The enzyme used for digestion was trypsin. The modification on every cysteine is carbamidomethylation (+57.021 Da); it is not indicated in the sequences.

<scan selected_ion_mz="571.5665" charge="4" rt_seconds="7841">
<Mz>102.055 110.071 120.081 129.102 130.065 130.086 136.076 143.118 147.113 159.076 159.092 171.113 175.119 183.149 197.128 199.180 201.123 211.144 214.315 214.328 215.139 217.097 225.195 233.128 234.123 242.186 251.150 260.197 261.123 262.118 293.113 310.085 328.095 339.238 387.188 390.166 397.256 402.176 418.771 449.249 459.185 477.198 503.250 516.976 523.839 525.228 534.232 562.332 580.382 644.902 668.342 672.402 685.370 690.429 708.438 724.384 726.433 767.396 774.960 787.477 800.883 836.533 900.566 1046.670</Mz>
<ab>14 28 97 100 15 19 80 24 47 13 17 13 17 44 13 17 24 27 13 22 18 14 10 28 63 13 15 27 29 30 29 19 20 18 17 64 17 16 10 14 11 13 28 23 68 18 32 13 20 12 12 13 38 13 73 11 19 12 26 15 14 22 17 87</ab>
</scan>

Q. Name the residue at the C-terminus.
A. K, that is, lysine.

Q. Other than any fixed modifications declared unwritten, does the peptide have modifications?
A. No.

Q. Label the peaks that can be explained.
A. [(147.113, "y1 +K"), (260.197, "y2 +I"), (397.256, "y3 +H"), (708.438, "y6 +PTL"), (836.533, "y7 +K"), (418.771, "y7(2+)"), (1046.670, "y9 +PI"), (523.839, "y9(2+)"), (580.382, "y10(2+) +I"), (644.902, "y11(2+) +E"), (726.433, "y12(2+) +Y"), (774.960, "y13(2+) +P"), (516.976, "y13(3+)"), (262.118, "b2 +NF"), (129.102, "y1-H2O"), (130.086, "y1-NH3"), (242.186, "y2-H2O"), (690.429, "y6-H2O"), (402.176, "b4-H2O"), (234.123, "a2"), (143.118, "GI-CO internal"), (159.076, "TG internal"), (171.113, "GI internal"), (183.149, "IP-CO internal"), (197.128, "TL-H2O internal"), (211.144, "IP internal"), (215.139, "TL internal"), (233.128, "PY-CO internal"), (251.150, "LH internal"), (261.123, "PY internal"), (293.113, "YE internal"), (339.238, "PIK internal"), (387.188, "TGID internal"), (390.166, "PYE internal"), (449.249, "PTLH internal"), (477.198, "SPYE internal"), (503.250, "PYEI internal"), (562.332, "PTLHI internal"), (102.055, "immonium E"), (110.071, "immonium H"), (120.081, "immonium F"), (136.076, "immonium Y")]

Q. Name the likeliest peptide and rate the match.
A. NFTGIDSPYEIPIKPTLHIK
Match confidence: 0.99

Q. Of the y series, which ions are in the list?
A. y1, y2, y3, y6, y7, y9, y10, y11, y12 and y13.

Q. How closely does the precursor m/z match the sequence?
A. The expected m/z is 571.5650, making the error +2.5 ppm.